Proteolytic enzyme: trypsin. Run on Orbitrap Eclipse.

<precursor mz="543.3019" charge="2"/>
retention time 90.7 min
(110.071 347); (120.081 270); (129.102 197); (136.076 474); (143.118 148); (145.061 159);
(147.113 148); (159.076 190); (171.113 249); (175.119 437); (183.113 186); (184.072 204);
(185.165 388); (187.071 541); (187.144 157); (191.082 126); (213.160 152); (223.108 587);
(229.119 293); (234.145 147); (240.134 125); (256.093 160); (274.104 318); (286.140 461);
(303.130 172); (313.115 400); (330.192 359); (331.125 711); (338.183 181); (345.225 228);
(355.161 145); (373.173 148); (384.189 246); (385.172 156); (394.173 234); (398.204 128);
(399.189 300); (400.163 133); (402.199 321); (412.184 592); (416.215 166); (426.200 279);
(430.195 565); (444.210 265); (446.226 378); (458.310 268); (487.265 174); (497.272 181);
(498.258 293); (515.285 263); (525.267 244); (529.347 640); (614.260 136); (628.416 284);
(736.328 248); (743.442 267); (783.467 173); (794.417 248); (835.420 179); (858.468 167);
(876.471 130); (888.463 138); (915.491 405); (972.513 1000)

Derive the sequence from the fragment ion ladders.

Since the precursor at m/z 543.3019 has charge 2+, its neutral mass is 1084.589 Da.

The y ladder begins at 19.018 (water plus a proton) and is read from the C-terminus:
y1 175.119: +156.101 = R
y3 345.225: +170.106 = maybe A + V, or G + L/I; order not shown
y4 458.310: +113.085 = L/I
y5 529.347: +71.037 = A
y6 628.416: +99.069 = V
y7 743.442: +115.026 = D
y8 858.468: +115.026 = D
y9 915.491: +57.023 = G
y10 972.513: +57.022 = G
From the last y ion to the whole peptide (MH+): 113.08 = L/I

Reading, N- to C-terminus: LGGDDVAL<170.106>R (unresolved stretches are given as masses). L is written for L/I.

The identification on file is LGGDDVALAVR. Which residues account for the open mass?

170.106: AV, 170.106 by calculation
Whole peptide: calculated 1084.588 Da, measured 1084.589.

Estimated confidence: 99%
What each peak is: y10 (972.513), y5 (529.347), int(DVA) (286.140), y1 (175.119), y9 (915.491), y6 (628.416), y4 (458.310), y7 (743.442), b2 (171.113), y3 (345.225), y8 (858.468), a2 (143.118)